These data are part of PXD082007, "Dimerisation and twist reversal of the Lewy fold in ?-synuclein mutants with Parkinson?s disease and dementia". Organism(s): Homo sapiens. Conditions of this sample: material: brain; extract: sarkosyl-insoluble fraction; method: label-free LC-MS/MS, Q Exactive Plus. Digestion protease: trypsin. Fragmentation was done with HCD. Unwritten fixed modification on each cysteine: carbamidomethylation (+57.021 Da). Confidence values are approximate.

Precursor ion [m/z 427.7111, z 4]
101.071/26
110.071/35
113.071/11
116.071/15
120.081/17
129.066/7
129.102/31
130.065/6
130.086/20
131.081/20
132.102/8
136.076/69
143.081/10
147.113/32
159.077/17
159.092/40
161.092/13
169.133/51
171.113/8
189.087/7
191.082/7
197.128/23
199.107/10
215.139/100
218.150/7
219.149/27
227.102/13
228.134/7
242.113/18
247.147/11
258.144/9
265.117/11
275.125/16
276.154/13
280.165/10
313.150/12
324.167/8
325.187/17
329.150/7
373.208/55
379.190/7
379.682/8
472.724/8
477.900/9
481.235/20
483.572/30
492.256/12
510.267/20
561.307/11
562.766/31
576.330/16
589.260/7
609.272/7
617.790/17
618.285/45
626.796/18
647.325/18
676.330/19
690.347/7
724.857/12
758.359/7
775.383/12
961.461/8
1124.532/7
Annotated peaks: 147.113 = y1; 276.154 = y2; 373.208 = y3; 510.267 = y4; 647.325 = y5; 324.167 = y5++; 775.383 = y6; 961.461 = y7; 481.235 = y7++; 1124.532 = y8; 562.766 = y8++; 626.796 = y9++; 676.330 = y10++; 724.857 = y11++; 483.572 = y11+++; 159.077 = b2; 129.102 = y1-H2O; 130.086 = y1-NH3; 258.144 = y2-H2O; 492.256 = y4-H2O; 758.359 = y6-NH3; 379.190 = y6-H2O++; 379.682 = y6-NH3++; 472.724 = y7-NH3++; 617.790 = y9-H2O++; 618.285 = y9-NH3++; 242.113 = b3-H2O; 131.081 = a2; 161.092 = internal ST-CO; 169.133 = internal PV-CO; 171.113 = internal TP-CO; 189.087 = internal ST; 197.128 = internal PV; 199.107 = internal TP; 227.102 = internal PE; 228.134 = internal VQ; 275.125 = internal HH; 325.187 = internal PVQ; 589.260 = internal WQHH; 101.071 = imm. Q; 110.071 = imm. H; 136.076 = imm. Y; 159.092 = imm. W
Candidates:
- ASTPVQYWQHHPEK: 99%
Calculated mass: 1706.8165 Da | Precursor mass error: -0.7 ppm | Bonds covered: 12 of 13 | Protein match: Ankyrin repeat and sterile alpha motif domain-containing protein 1B (ANKS1B, Q7Z6G8) | Location: 1041-1054 | Specificity: one end was not made by the enzyme